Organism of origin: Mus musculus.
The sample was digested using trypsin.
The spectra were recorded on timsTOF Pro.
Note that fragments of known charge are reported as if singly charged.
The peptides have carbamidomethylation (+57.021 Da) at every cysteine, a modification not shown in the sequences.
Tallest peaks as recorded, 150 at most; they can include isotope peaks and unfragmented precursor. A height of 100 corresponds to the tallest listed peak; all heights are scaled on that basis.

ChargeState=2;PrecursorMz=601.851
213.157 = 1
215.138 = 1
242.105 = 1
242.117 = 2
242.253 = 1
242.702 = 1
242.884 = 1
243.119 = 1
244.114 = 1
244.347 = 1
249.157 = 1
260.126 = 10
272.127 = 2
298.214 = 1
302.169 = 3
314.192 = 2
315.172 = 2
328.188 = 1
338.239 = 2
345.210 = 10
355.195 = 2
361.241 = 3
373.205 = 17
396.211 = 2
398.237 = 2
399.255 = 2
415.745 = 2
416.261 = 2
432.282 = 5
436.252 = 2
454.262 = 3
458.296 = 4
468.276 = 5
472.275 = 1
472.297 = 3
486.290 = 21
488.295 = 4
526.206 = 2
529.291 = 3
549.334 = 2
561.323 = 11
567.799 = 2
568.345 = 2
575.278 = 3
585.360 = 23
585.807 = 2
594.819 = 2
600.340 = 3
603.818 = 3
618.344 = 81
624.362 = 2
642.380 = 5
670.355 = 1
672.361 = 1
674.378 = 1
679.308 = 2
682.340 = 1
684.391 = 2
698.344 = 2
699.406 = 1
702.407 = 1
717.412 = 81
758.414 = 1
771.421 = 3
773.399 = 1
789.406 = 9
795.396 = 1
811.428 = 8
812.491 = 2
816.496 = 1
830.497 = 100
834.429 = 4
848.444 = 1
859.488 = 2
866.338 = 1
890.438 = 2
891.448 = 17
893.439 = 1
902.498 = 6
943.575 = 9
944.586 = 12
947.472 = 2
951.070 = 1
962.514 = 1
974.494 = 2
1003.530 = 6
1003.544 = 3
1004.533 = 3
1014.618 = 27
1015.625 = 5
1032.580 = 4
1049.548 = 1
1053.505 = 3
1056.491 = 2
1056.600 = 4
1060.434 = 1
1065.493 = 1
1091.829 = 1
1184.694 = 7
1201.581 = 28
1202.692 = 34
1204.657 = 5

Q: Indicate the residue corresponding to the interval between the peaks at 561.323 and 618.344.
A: They sit 57.021 apart, and that matches glycine (G) (residue mass 57.021).

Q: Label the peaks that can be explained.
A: internal LV 213.157; b3-H2O+ 242.117; b3+ 260.126; internal AIL 298.214; a4+ 345.210; b4-H2O+ 355.195; y2+ 361.241; b4+ 373.205; y7++ 415.745; y3+ 432.282; a5+ 458.296; b5-H2O+ 468.276; y8++ 472.297; b5+ 486.290; y10-H2O++ 549.334; y4+ 561.323; b6+ 585.360; y5+ 618.344; b7-H2O+ 624.362; b7+ 642.380; y6-H2O+ 699.406; y6+ 717.412; b8+ 771.421; y7-H2O+ 812.491; y7+ 830.497; y8+ 943.575; y9+ 1014.618; y9+ iso1 1015.625; b10+ 1056.600; precursor+ 1202.692

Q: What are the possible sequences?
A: STAILVGEAK[+86.0368]K (prob. 0.85); or STAILVGEAKK[+86.0368] (prob. 0.05)
The peaks do not settle the modification site.

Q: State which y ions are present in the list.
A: y2, y3, y4, y5, y6, y7, y8 and y9.